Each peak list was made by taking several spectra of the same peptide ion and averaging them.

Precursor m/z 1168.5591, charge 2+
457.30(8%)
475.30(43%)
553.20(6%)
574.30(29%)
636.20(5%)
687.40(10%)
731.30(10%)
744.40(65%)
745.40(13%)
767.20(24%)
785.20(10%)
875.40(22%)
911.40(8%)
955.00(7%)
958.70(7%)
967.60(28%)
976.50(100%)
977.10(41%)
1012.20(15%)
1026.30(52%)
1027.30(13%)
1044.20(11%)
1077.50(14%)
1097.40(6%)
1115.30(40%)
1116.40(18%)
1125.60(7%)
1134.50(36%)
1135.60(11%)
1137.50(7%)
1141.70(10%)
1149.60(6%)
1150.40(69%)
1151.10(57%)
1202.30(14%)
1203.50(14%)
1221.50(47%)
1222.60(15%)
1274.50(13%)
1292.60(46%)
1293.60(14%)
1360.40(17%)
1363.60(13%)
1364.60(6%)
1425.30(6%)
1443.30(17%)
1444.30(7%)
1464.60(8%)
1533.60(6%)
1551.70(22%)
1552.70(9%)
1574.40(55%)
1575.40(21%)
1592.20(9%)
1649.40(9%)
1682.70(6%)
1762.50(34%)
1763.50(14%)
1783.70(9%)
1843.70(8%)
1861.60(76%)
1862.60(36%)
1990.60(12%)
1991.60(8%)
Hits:
1. Q[Gln->pyro-Glu]TTAPATMSTAASGTTMGLVEQAK | 0.99
Calculated monoisotopic mass: 2335.1036 Da | Explained intensity: 73% | Cleavages seen: 17 of 23 | Protein's organism: Rattus norvegicus | Order not fixed by the main ion series: Q1-T3, A4-A6, Q22-K24
Explained peaks:
| m/z | ion |
|---|---|
| 457.30 | y4-18 |
| 475.30 | y4 |
| 553.20 | b6 |
| 574.30 | y5 |
| 636.20 | b7-18 |
| 687.40 | y6 |
| 744.40 | y7 |
| 745.40 | y7 isotope |
| 767.20 | b8-18 |
| 785.20 | b8 |
| 875.40 | y8 |
| 967.60 | y20-18^2 |
| 976.50 | y9 |
| 1012.20 | y21^2 |
| 1026.30 | b11-18 |
| 1044.20 | b11 |
| 1077.50 | y10 |
| 1097.40 | b12-18 |
| 1115.30 | b12 |
| 1116.40 | b12 isotope |
| 1134.50 | y11 |
| 1135.60 | y11 isotope |
| 1202.30 | b13 |
| 1203.50 | y12-18 |
| 1221.50 | y12 |
| 1222.60 | y12 isotope |
| 1274.50 | y13-18 |
| 1292.60 | y13 |
| 1293.60 | y13 isotope |
| 1360.40 | b15 |
| 1363.60 | y14 |
| 1364.60 | y14 isotope |
| 1464.60 | y15 |
| 1533.60 | y16-18 |
| 1551.70 | y16 |
| 1552.70 | y16 isotope |
| 1682.70 | y17 |
| 1762.50 | b19 |
| 1763.50 | b19 isotope |
| 1783.70 | y18 |
| 1843.70 | b20-18 |
| 1861.60 | b20 |
| 1862.60 | b20 isotope |
| 1990.60 | b21 |
| 1991.60 | b21 isotope |

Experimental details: Derived from Rattus norvegicus. MS2 fragmentation method: CID. Fragment tolerance: 0.5 m/z.